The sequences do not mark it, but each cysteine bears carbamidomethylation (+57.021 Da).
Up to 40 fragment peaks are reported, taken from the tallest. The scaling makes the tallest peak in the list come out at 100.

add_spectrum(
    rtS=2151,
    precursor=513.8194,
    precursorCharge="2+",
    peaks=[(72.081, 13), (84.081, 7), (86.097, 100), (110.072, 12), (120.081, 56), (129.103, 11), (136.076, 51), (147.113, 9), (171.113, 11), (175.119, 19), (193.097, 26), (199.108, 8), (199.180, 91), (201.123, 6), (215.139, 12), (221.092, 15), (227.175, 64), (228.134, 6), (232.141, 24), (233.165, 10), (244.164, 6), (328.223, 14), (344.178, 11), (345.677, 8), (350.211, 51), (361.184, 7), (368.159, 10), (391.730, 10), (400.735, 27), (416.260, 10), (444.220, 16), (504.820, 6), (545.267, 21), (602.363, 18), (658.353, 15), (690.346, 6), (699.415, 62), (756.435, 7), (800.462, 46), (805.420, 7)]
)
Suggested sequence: LITPSVLQR
Reliability: confident
Not ruled out: none
Mass error: +0.9 ppm | Matched intensity: 61% | Bonds covered: 5 of 8 | Species: Psylliodes chrysocephalus | Precursor neutral mass: 1025.624 Da
Assigned peaks:
| m/z | ion |
|---|---|
| 72.08 | immonium V |
| 86.10 | immonium L/I |
| 171.11 | int TP-CO |
| 175.12 | y1 |
| 199.11 | int TP |
| 199.18 | a2 |
| 215.14 | int IT |
| 227.18 | b2 |
| 328.22 | b3 |
| 350.21 | y6++ |
| 391.73 | y7-H2O++ |
| 400.74 | y7++ |
| 416.26 | y3 |
| 602.36 | y5 |
| 699.42 | y6 |
| 800.46 | y7 |

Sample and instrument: Sample organism: Psylliodes chrysocephalus. The proteins had been digested by trypsin. Which instrument and fragmentation? Q Exactive and HCD.